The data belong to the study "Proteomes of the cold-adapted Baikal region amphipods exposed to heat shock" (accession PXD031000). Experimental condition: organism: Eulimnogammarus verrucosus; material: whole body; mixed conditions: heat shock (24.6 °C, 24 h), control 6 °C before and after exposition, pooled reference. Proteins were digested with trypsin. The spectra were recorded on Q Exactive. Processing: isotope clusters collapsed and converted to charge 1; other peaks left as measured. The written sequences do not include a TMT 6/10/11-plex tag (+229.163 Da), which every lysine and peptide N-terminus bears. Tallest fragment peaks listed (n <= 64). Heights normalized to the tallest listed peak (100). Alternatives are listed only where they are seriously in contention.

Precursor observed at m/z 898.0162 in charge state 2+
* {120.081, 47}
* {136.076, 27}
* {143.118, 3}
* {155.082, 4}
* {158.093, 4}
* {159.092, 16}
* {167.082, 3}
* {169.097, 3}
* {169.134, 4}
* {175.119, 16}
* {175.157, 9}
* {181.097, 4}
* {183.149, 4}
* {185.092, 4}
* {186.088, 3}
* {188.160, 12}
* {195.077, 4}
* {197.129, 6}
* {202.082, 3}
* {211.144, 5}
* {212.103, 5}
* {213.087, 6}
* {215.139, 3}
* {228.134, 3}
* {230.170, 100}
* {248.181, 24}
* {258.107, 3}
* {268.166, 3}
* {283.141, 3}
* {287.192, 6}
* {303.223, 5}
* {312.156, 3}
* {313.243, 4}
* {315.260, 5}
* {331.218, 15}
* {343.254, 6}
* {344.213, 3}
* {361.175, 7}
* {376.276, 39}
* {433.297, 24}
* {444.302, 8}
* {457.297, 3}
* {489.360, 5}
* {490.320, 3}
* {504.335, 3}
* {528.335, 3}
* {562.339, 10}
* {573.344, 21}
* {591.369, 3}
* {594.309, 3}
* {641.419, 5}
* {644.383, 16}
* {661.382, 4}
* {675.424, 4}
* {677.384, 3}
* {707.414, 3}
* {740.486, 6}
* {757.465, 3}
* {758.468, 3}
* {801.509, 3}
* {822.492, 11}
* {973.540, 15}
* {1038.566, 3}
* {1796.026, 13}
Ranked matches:
* TLEALTDFLEGK (very strong)
Modified residues: only the fixed ones | Intensity explained: 53% | Cleavages seen: 10 of 11 | Precursor neutral mass: 1794.018 Da | Order not fixed by the main ion series: T6-D7
Peak annotations: 376.28: y1 | 433.30: y2 | 562.34: y3 | 675.42: y4 | 822.49: y5 | 1038.57: y7 | 331.22: b1 | 444.30: b2 | 573.34: b3 | 644.38: b4 | 757.47: b5 | 973.54: b7 | 303.22: a1 | 120.08: imm. F | 230.17: whole tag